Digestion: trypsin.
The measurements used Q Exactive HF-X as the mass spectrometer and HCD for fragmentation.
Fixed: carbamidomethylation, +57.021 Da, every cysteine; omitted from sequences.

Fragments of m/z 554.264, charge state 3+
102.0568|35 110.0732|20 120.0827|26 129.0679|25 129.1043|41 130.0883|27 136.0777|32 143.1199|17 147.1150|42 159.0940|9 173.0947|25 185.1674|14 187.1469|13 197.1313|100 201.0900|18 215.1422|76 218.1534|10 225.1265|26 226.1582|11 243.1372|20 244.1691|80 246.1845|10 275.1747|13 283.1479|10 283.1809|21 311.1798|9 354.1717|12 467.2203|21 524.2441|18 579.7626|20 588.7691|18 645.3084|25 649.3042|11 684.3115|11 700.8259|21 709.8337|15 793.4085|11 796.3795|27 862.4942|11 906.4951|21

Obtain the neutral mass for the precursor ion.
With 1.00728 as the proton mass, (m/z − 1.00728) × 3 = 1659.770 Da.

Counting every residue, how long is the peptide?
The peptide is 14 residues long.

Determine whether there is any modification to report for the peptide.
No, none to report.

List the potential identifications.
EIELENHFENMGAK, probability 90%

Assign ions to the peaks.
a1 102.0568
immonium H 110.0732
immonium F 120.0827
int GA 129.0679
y1-H2O 129.1043
y1-NH3 130.0883
y1 147.1150
a2 215.1422
y2 218.1534
b2-H2O 225.1265
b2 243.1372
y3 275.1747
b3-H2O 354.1717
y8++ 467.2203
y9++ 524.2441
y10-H2O++ 579.7626
y10++ 588.7691
y11++ 645.3084
y6 649.3042
y12-H2O++ 700.8259
y12++ 709.8337
y7 796.3795

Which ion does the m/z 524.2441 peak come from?
m/z 524.2441 is y9++: the last 9 residues (NHFENMGAK), charge 2+.